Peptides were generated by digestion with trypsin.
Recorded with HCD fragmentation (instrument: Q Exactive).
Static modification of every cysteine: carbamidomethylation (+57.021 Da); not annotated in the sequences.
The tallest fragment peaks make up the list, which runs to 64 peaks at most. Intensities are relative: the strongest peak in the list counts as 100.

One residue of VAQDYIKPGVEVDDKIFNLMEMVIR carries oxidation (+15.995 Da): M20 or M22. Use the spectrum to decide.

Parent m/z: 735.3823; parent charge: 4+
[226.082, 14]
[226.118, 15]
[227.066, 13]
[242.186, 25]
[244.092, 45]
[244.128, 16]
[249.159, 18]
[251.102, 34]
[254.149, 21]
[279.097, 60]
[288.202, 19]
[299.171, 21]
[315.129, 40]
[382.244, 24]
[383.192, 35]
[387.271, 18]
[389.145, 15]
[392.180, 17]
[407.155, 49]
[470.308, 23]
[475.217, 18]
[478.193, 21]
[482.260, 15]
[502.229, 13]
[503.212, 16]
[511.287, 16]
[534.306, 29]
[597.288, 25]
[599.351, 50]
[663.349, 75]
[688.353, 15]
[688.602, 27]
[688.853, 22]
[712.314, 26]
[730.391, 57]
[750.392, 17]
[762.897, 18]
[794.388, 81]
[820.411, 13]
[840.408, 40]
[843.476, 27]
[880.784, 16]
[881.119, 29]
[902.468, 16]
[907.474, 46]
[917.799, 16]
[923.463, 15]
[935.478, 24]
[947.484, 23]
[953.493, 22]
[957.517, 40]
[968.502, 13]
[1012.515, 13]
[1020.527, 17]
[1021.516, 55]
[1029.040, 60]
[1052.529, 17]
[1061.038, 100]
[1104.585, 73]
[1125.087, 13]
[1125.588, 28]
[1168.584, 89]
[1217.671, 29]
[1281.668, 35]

A fit to y4 at 534.306 and y5 at 663.349 is obtained with M22 and not with M20. VAQDYIKPGVEVDDKIFNLMEM[Oxidation]VIR, modified at M22.

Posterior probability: 0.99
Interpreted peaks:
mz,ion
254.149,PGV internal
288.202,y2
299.171,b3
315.129,AQD internal
382.244,KPGV internal
383.192,PGVE internal
387.271,y3
392.180,DYI internal
407.155,QDY internal
470.308,y4-CH4SO
478.193,AQDY internal
482.260,PGVEV internal
534.306,y4
597.288,PGVEVD internal
599.351,y5-CH4SO
663.349,y5
730.391,y6-CH4SO
750.392,y19+++
762.897,y12++
794.388,y6
820.411,y13++
843.476,y7-CH4SO
880.784,y22+++
881.119,y22+++ isotope
907.474,y7
923.463,y23+++
957.517,y8-CH4SO
1012.515,y17++
1021.516,y8
1029.040,y18-CH4SO++
1052.529,y18-NH3++
1061.038,y18++
1104.585,y9-CH4SO
1125.087,y19++
1125.588,y19++ isotope
1168.584,y9
1217.671,y10-CH4SO
1281.668,y10